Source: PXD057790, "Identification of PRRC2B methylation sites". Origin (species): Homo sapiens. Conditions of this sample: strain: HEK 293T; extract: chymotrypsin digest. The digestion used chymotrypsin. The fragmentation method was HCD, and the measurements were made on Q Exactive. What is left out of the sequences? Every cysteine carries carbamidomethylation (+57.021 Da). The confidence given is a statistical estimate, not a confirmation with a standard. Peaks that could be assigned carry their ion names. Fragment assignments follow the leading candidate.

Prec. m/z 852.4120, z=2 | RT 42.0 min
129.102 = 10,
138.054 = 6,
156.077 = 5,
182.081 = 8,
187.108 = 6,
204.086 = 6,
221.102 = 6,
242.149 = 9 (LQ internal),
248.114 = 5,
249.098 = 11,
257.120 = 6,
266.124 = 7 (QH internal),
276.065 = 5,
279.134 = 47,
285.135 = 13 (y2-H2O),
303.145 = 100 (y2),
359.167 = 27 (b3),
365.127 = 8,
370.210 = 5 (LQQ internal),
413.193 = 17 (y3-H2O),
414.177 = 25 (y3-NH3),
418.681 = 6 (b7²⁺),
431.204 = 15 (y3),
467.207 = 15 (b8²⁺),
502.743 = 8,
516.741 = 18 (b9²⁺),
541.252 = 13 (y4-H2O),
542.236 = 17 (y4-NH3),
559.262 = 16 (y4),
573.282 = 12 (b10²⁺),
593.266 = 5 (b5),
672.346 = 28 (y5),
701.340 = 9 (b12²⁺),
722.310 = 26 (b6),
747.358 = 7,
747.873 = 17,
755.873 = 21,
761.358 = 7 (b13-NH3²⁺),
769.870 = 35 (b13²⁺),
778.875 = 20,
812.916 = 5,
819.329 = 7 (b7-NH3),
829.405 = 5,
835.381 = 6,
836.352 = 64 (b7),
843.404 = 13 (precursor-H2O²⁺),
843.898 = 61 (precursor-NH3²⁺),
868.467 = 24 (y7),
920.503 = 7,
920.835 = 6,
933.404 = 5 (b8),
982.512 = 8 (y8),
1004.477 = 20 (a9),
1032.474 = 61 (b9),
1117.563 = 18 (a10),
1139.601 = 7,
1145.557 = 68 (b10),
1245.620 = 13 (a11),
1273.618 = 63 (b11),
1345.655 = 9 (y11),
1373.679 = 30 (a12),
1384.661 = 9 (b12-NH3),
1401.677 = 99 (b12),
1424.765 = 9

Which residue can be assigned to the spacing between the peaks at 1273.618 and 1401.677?
The gap comes to 128.059. The residue that fits is glutamine (Q), residue mass 128.059.

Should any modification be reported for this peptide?
No, none to report.

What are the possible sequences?
RSDSFENPVLQQHF, 99%